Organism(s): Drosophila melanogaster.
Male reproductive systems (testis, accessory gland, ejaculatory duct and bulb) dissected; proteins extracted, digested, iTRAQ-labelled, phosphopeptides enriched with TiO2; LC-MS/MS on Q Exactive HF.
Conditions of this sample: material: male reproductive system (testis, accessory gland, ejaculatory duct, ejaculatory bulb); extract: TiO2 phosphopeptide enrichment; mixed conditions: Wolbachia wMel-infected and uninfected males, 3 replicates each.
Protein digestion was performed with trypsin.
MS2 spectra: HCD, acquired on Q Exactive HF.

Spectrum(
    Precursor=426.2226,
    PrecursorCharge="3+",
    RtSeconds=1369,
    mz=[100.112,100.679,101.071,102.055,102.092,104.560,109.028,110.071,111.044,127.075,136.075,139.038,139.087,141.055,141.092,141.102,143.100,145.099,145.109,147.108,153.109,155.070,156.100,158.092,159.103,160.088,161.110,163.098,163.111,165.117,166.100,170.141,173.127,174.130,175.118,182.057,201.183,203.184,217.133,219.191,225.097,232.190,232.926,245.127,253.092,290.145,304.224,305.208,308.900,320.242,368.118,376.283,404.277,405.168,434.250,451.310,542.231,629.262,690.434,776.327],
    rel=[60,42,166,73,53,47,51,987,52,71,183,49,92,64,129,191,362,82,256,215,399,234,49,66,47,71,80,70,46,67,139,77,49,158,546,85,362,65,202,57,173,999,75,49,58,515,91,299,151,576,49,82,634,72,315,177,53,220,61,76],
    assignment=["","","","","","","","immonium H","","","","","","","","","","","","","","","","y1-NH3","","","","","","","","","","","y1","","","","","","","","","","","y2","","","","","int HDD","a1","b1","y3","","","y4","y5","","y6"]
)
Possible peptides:
  (itraq8)-VPFSHDDR (confident)
Monoisotopic mass: 1275.6515 Da | Precursor error: -4.3 ppm | Share of listed intensity explained: 30% | Organism: Drosophila melanogaster | Neutral mass: 1275.646 Da